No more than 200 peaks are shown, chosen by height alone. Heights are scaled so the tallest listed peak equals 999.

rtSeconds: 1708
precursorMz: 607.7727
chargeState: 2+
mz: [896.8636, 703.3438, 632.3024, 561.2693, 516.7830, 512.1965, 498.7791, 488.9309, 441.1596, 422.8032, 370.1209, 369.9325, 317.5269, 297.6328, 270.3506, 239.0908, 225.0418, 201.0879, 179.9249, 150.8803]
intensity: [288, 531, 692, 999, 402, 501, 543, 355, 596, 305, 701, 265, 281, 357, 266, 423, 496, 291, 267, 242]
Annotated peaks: y7 (561.2693) | y8 (632.3024) | y9 (703.3438) | b3 (370.1209) | b4 (441.1596) | b5 (512.1965)
ID: [Gln->pyro-Glu]-QEEAAAAGGGGSAR - strong, 90%
PTMs: cyclisation to pyroglutamate on the N-terminus | Formula: C47H75N17O21 | Calculated mass: 1213.5323 Da | Precursor error: -1.2 ppm | Share of listed intensity explained: 46% | Backbone bonds with an ion: 5 of 13 | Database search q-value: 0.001 | Source protein: TRP-like ion channel (CHLRE_10g452950v5, Q0Z852) | Location: 251-264 | Measured neutral mass: 1213.531 Da

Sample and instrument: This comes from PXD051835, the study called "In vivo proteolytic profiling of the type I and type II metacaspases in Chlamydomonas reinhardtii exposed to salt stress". Derived from Chlamydomonas reinhardtii. Proteolytic enzyme: trypsin. MS/MS on Q Exactive HF, fragmentation by HCD.